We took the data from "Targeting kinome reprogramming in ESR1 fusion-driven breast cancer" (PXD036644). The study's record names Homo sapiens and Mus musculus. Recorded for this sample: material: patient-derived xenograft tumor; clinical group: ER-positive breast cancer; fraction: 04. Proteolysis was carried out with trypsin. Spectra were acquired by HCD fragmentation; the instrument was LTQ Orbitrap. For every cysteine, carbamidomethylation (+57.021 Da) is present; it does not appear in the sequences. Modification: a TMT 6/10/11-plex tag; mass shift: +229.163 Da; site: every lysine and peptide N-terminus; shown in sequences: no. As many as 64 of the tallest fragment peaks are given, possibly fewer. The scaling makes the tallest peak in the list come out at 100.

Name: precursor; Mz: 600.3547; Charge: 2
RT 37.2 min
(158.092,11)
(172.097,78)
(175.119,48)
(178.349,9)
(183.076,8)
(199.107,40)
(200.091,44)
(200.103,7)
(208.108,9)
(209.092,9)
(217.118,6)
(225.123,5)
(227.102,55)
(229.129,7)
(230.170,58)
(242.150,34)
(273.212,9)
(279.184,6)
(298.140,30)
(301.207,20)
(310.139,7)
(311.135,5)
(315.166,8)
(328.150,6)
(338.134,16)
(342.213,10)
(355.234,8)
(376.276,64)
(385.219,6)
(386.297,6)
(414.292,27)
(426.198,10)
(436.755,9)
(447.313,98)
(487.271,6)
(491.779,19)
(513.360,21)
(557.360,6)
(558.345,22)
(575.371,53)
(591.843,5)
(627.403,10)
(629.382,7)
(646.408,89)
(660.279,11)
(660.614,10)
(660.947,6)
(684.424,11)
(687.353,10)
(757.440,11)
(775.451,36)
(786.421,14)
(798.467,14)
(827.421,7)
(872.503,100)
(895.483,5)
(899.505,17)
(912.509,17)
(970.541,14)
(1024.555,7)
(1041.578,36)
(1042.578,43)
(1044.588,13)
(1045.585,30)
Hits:
1. ALVNGNNIR (very strong)
Calculated monoisotopic mass: 1198.6985 Da | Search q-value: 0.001 | Specificity: one end was not made by the enzyme | Residues whose order the peaks leave open: none
Fragment matches:
158.09  y1-NH3
175.12  y1
230.17  tag ion
273.21  a1
301.21  b1
385.22  y3-NH3
386.30  a2
414.29  b2
513.36  b3
591.84  parent-NH3++
627.40  b4
684.42  b5
687.35  y6
786.42  y7
798.47  b6
895.48  b7-NH3
899.51  y8
912.51  b7